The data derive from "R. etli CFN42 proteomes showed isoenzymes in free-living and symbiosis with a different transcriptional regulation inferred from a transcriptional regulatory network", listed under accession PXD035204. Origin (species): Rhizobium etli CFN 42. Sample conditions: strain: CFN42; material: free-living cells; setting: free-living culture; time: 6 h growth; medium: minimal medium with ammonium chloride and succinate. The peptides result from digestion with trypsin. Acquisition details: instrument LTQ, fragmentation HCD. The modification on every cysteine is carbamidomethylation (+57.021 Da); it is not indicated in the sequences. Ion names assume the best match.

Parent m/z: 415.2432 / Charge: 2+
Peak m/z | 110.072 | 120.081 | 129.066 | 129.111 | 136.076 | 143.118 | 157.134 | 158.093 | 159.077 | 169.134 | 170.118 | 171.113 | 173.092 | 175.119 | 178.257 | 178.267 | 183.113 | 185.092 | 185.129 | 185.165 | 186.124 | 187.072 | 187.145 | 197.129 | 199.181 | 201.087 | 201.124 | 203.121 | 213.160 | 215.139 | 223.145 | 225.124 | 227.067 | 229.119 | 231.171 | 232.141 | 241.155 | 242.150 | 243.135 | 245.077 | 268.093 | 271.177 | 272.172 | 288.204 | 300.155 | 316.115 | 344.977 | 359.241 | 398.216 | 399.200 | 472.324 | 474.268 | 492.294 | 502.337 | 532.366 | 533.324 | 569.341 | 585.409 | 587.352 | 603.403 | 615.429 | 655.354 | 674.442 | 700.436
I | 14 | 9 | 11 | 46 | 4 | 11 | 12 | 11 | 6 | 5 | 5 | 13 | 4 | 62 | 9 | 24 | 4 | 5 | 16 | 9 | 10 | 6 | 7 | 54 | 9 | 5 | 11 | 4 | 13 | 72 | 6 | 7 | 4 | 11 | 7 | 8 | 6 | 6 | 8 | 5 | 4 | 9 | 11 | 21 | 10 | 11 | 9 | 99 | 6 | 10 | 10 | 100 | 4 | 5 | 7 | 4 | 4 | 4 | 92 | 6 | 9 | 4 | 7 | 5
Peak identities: 175.119 = y1, 288.204 = y2, 359.241 = y3, 474.268 = y4, 587.352 = y5, 700.436 = y6, 243.135 = b2, 158.093 = y1-NH3, 271.177 = y2-NH3, 569.341 = y5-H2O, 225.124 = b2-H2O, 215.139 = a2, 157.134 = int AI-CO, 159.077 = int DA-CO, 185.129 = int AI, 187.072 = int DA, 201.124 = int LD-CO, 229.119 = int LD, 300.155 = int LDA
Peptide: EILDAIR
Probability: 99%
Modified residues: none
Elemental formula: C36H64N10O12
Calculated mass: 828.4705 Da
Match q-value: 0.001
From protein: Hypothetical conserved protein (RHE_CH03798, Q2K3P0)
Observed mass: 828.472 Da